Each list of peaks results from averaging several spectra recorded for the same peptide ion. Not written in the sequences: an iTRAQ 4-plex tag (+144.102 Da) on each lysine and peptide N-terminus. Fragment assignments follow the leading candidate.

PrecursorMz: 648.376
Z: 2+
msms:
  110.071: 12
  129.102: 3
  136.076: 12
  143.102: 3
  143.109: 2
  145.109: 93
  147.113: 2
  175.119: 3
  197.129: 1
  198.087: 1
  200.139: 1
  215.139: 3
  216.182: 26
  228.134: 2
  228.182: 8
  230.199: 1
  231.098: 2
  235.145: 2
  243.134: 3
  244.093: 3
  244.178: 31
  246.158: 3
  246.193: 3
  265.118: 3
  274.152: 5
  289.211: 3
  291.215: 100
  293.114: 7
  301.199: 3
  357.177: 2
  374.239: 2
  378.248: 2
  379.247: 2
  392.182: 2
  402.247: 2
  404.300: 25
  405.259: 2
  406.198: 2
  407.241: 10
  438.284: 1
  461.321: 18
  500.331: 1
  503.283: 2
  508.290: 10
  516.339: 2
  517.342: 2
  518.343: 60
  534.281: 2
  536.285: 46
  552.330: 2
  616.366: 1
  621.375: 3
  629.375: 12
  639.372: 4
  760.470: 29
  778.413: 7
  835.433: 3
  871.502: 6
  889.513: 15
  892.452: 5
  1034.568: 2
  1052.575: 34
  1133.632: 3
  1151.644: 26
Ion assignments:
mz,ion
291.215,y(1) +K
404.300,y(2) +L
461.321,y(3) +G
518.343,y(4) +G
760.470,y(6) +LE
889.513,y(7) +E
1052.575,y(8) +Y
244.178,b(1) +V
407.241,b(2) +Y
536.285,b(3) +E
778.413,b(5) +LE
835.433,b(6) +G
892.452,b(7) +G
500.331,y(4)-H2O
629.375,y(5)-H2O
871.502,y(7)-H2O
1034.568,y(8)-H2O
216.182,a(1)
379.247,a(2)
508.290,a(3)
639.372,p-H2O++
215.139,internal EL-CO
228.134,internal GGL
243.134,internal EL
244.093,internal EGG
265.118,internal YE-CO
293.114,internal YE
357.177,internal LEGG
406.198,internal YEL
136.076,immonium Y
145.109,tag ion
First choice: VYELEGGLK 0.99
Modifications: only the fixed ones; Elemental formula: C54[13C]6H98N12[15N]2O17; Calculated monoisotopic mass: 1294.7376 Da

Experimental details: Sample: Plasmodium falciparum. Fragmentation: HCD.